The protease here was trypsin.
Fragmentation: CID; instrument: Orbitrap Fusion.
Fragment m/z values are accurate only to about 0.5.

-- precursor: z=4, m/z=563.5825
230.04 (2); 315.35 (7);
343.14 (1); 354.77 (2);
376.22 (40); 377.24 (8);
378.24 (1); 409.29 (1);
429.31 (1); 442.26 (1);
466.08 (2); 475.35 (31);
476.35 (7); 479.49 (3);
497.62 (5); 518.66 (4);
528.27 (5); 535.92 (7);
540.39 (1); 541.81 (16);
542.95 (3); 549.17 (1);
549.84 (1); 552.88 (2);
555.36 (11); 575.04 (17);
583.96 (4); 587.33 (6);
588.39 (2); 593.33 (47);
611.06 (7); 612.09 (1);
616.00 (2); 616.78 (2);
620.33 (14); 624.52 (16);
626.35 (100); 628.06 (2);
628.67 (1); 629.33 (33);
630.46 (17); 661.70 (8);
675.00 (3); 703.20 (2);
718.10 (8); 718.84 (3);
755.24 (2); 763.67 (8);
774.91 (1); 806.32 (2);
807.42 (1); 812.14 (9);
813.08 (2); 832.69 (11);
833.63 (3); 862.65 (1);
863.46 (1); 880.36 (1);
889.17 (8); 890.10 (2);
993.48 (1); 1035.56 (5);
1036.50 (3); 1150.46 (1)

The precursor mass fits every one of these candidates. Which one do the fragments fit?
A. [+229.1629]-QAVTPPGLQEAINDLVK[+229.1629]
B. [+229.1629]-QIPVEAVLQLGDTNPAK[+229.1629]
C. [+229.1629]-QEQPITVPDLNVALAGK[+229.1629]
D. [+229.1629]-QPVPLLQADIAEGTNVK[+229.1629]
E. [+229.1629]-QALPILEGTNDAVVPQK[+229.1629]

[+229.1629]-QAVTPPGLQEAINDLVK[+229.1629], listed as A. Count the b and y ions that match: 14 for A, 2 for B, 1 for C, 3 for D and 5 for E.

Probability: 99%
Assigned peaks: y1 at 376.22, y2 at 475.35, y12++ at 763.67, y13++ at 812.14, b3 at 528.27, b4 at 629.33, b10++ at 626.35, b11++ at 661.70, b12++ at 718.10, b14++ at 832.69, b15++ at 889.17, y1 isotope at 377.24, y2 isotope at 476.35, b4 isotope at 630.46